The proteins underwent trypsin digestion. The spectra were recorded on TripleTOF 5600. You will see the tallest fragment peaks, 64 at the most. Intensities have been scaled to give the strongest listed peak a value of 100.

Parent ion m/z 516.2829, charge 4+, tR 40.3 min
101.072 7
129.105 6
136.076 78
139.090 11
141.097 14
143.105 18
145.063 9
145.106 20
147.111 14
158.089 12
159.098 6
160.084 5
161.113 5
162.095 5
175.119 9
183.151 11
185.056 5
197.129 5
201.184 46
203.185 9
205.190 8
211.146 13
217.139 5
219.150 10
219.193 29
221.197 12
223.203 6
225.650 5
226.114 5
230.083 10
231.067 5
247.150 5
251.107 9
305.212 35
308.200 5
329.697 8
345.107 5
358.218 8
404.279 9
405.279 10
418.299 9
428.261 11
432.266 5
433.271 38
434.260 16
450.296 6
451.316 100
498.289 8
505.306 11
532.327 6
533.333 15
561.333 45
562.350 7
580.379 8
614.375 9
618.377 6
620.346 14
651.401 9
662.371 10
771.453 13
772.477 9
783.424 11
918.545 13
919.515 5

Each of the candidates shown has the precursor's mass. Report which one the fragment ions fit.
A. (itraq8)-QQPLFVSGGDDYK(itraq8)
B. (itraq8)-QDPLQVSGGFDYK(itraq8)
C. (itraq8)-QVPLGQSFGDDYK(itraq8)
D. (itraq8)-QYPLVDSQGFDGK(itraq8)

A

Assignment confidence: 0.99
Ions assigned: 451.316: y1, 614.375: y2, 433.271: b1, 561.333: b2, 771.453: b4, 918.545: b5, 405.279: a1, 533.333: a2, 101.072: imm(Q), 136.076: imm(Y), 305.212: cleaved tag